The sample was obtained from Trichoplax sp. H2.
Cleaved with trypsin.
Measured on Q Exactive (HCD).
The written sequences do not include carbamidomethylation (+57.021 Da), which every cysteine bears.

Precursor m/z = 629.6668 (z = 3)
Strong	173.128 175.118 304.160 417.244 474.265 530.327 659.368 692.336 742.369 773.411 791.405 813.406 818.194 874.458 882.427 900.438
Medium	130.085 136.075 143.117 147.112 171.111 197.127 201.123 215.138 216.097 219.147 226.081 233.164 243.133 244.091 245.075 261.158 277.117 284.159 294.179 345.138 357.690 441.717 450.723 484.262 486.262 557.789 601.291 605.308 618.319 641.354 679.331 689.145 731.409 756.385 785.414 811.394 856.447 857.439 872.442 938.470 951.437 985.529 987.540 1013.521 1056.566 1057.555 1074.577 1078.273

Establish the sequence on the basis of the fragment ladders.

A precursor at m/z 629.6668 with charge 3+ means a neutral mass of 1885.979 Da.

y series, reading in from the C-terminus, initial value water plus a proton (19.018):
y1 175.118: +156.100 = R
y2 304.160: +129.042 = E
y3 417.244: +113.084 = L/I
y4 530.327: +113.083 = L/I
y5 659.368: +129.041 = E
y6 773.411: +114.043 = N
y7 874.458: +101.047 = T
y8 987.540: +113.082 = L/I
y9 1074.577: +87.037 = S
Final y -> MH+: 812.41 = an open gap

Start at 1.007 (a proton) and follow the b series from the N-terminus:
b? 742.369: +741.362 = an open gap
b? 813.406: +71.037 = A
b? 900.438: +87.032 = S
b? 1013.521: +113.083 = L/I

What the steps support is <741.362>ASLTNELLER; they leave the rest open. Leu and Ile weigh the same, so both are written L.

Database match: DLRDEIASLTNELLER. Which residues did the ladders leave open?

Gap 741.362 -> DLRDEI (741.366)
Its calculated mass is 1885.975 Da, and the precursor gives 1885.979.

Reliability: 99%
Ion assignments: {"175.118": "y(1)", "197.127": "int(LT-H2O)", "201.123": "a(2)", "215.138": "int(LT)", "216.097": "int(TN)", "226.081": "int(NE-H2O)", "243.133": "int(EI)", "244.091": "int(NE)", "245.075": "int(DE)", "304.160": "y(2)", "345.138": "int(TNE)", "417.244": "y(3)", "441.717": "b(8)-H2O²⁺", "450.723": "b(8)²⁺", "530.327": "y(4)", "557.789": "b(10)²⁺", "641.354": "y(5)-H2O", "659.368": "y(5)", "679.331": "b(12)²⁺", "742.369": "b(6)", "756.385": "y(6)-NH3", "773.411": "y(6)", "785.414": "a(7)", "813.406": "b(7)", "856.447": "y(7)-H2O", "857.439": "y(7)-NH3", "872.442": "a(8)", "874.458": "y(7)", "882.427": "b(8)-H2O", "900.438": "b(8)", "985.529": "a(9)", "987.540": "y(8)", "1013.521": "b(9)", "1056.566": "y(9)-H2O", "1057.555": "y(9)-NH3", "1074.577": "y(9)"}
Apparently also in the isolation window: IFEVADEFFVSMGLER, charge 3, m/z 630.31; its peaks: b(2) 261.158, y(4) 474.265, y(5) 605.308, y(6) 692.336, y(7) 791.405, y(8) 938.470, b(8) 951.437